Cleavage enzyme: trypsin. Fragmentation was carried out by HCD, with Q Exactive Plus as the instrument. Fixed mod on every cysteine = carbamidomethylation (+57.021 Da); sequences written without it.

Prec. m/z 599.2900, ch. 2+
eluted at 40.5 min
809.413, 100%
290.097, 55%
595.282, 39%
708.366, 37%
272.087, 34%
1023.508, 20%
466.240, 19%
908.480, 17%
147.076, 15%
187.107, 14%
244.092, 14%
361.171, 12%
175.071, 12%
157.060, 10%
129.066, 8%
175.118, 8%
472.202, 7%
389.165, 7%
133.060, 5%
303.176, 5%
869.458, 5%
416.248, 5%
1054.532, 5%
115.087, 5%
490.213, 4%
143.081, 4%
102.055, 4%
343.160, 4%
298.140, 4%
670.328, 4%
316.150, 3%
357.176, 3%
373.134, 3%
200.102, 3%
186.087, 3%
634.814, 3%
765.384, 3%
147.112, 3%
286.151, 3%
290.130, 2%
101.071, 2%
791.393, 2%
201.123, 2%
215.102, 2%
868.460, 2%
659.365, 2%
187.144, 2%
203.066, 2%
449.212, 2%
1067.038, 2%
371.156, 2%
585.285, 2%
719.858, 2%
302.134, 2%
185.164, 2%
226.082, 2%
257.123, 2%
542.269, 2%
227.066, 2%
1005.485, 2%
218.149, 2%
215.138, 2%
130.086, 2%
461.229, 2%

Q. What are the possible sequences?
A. SSDVTIEYQR - 0.99

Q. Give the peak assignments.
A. y1 (175.12) | y2 (303.18) | y3 (466.24) | y4 (595.28) | y5 (708.37) | y6 (809.41) | y7 (908.48) | y8 (1023.51) | b2 (175.07) | b3 (290.10) | b4 (389.17) | b5 (490.21) | y2-17 (286.15) | y3-17 (449.21) | b2-18 (157.06) | b3-18 (272.09) | b4-18 (371.16) | b5-18 (472.20) | b6-18 (585.29) | a2 (147.08) | a4 (361.17) | internal DV-28 (187.11) | internal TI-28 (187.14) | internal VT (201.12) | internal SD (203.07) | internal DV (215.10) | internal TI (215.14) | internal DVT-18 (298.14) | internal SDV (302.13) | internal DVT (316.15) | imm Q (101.07) | imm E (102.06)

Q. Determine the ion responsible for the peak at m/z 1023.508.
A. At m/z 1023.508: y8, corresponding to the last 8 residues (DVTIEYQR), charge 1+.

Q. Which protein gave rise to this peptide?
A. Uncharacterized protein (AXG93_1864s1100, A0A176WR26), residues 70 to 79 (other genes whose proteins hold it: 1).

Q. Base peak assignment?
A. The peak at m/z 809.413 belongs to y6, i.e. the last 6 residues (TIEYQR), charge 1+.

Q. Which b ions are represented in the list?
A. b2, b3, b4 and b5.